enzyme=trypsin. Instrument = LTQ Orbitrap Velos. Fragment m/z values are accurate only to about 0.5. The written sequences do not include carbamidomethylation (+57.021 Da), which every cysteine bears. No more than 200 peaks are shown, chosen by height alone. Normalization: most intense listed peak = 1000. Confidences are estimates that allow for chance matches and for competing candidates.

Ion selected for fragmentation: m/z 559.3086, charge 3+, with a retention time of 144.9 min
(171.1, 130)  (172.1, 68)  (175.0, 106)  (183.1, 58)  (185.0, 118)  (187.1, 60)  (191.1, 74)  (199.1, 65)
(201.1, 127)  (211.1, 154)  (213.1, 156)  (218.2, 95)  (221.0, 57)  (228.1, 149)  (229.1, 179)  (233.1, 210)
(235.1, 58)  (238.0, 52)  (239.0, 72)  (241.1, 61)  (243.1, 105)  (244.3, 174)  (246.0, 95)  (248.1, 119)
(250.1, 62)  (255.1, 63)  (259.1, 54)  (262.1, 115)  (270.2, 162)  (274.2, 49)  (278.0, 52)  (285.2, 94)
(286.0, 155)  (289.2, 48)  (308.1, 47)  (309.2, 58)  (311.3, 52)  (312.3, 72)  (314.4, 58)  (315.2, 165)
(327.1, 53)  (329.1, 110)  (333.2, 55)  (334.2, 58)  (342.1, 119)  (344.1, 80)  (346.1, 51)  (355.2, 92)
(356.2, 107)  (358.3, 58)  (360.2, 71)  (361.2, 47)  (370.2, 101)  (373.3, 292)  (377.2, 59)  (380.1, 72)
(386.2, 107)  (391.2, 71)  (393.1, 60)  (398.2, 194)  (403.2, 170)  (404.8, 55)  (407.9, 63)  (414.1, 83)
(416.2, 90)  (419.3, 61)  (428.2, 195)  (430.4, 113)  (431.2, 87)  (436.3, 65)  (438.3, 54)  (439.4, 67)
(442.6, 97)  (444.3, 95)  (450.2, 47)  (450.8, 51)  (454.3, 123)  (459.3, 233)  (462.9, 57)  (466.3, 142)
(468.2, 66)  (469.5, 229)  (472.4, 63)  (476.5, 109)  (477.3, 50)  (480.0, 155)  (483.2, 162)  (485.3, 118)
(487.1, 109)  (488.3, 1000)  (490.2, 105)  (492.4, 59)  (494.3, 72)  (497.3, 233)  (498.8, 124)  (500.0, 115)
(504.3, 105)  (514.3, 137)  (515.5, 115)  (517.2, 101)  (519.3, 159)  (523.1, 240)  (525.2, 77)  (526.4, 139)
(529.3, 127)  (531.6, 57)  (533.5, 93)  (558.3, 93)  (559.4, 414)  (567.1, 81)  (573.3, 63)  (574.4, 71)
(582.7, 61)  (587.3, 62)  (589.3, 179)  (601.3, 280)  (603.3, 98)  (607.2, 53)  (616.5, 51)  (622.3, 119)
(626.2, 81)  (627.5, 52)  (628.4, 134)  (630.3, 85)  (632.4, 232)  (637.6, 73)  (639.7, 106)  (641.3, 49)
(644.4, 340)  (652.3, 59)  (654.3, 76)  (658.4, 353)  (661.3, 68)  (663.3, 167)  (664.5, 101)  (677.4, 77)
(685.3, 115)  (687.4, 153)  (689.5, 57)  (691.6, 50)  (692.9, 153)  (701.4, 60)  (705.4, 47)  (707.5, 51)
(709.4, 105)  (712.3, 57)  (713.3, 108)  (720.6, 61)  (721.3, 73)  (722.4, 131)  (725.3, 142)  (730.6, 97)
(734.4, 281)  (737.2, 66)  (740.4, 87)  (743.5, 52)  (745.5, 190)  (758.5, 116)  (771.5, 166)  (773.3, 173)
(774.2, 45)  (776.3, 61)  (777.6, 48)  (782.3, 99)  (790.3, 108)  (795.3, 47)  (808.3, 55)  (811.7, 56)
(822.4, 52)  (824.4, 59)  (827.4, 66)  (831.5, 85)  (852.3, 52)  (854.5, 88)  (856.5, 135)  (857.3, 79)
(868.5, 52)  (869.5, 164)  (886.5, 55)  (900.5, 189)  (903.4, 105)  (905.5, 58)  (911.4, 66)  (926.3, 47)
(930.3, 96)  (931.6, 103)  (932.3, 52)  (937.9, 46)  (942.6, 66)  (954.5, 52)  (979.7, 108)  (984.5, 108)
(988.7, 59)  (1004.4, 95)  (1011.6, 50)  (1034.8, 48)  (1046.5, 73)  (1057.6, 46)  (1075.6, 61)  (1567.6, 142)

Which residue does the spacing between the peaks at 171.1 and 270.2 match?
The residue matching the gap of 99.1 is valine (V), residue mass 99.1.

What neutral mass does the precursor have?
The expression (m/z − 1.00728) × 3 evaluates to 1674.904 Da.

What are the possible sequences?
AVVQVFEGTSGIDVVR, 0.99

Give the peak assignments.
- y4, 488.3
- y6, 658.4
- b6, 644.4
- y3 or y7^2+, 373.3
- y5, 601.3
- b5, 497.3
- b4, 398.2
- b7, 773.3
- b3, 270.2
- b9^2+, 466.3
- b2, 171.1
- y3-NH3, 356.2
- y1, 175.0
- y12^2+, 639.7
- b9, 931.6
- a4, 370.2
- y3-H2O, 355.2
- b11, 1075.6
- y2, 274.2
- b7 isotope, 774.2

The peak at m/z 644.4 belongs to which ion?
The peak at m/z 644.4 is the ion b6, which here means the first 6 residues (AVVQVF), charge 1+.

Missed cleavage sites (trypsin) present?
No site was missed.

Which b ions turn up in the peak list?
b2, b3, b4, b5, b6, b7, b9 and b11.

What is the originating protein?
Vacuolar proton pump subunit B (CGC20_12865, A0A3Q8IE37), residues 83 to 98.